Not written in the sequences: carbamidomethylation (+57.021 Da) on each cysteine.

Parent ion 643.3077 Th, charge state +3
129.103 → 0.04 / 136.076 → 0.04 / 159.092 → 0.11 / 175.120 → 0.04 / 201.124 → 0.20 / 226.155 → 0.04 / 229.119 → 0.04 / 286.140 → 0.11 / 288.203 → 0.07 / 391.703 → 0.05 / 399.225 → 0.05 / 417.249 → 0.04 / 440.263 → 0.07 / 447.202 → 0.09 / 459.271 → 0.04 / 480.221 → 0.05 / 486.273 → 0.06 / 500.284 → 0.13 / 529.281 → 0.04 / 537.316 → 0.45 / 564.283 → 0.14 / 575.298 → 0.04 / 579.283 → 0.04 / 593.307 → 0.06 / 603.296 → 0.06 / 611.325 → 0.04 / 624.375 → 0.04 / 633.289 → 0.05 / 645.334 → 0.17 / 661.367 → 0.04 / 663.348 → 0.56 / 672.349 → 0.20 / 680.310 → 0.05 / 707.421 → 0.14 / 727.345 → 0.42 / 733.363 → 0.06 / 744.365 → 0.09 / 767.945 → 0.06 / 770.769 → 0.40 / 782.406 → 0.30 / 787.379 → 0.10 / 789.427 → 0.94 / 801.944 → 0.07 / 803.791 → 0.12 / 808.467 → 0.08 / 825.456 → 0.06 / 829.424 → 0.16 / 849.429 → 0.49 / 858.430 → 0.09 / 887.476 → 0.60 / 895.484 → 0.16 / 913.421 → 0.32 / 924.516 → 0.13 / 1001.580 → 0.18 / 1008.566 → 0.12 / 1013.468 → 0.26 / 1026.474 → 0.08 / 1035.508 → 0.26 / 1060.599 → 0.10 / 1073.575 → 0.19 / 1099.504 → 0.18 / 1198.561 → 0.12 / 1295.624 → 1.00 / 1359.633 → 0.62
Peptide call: DLDPKPYWWYM[Oxidation]ELR
P(correct): 0.99
Monoisotopic mass: 1926.8975 Da; Intensity explained: 49%; Cleavages seen: 10 of 13; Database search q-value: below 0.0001; Source protein: asparagine--tRNA ligase (BN1205_017780, B9Q605); Position in protein: 621-634; Observed mass: 1926.901 Da
Ion assignments: 136.076 = immonium Y | 159.092 = immonium W | 175.120 = y1 | 201.124 = a2 | 229.119 = b2 | 288.203 = y2 | 417.249 = y3 | 447.202 = internal PYW | 486.273 = internal PKPY | 500.284 = y4-CH4SO | 564.283 = y4 | 575.298 = internal KPYW | 663.348 = y5-CH4SO | 672.349 = internal PKPYW | 680.310 = y9^2 | 727.345 = y5 | 744.365 = y10^2 | 829.424 = b7 | 849.429 = y6-CH4SO | 858.430 = internal PKPYWW | 913.421 = y6 | 1035.508 = y7-CH4SO | 1099.504 = y7 | 1295.624 = y9-CH4SO | 1359.633 = y9

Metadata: The study's record names Homo sapiens and Toxoplasma gondii RH. Conditions of this sample: strain: RH AP2XII-1 mAID / AP2XI-2 mAID; material: infected human foreskin fibroblast cells; genotype: AP2XII-1 and AP2XI-2 conditional double knockdown (auxin-inducible degron); treatment: indole-3-acetic acid (AP2 depletion); time: 48 h; medium: DMEM with 10% fetal bovine serum. Proteins were cut into peptides with trypsin. Which instrument? Q Exactive HF.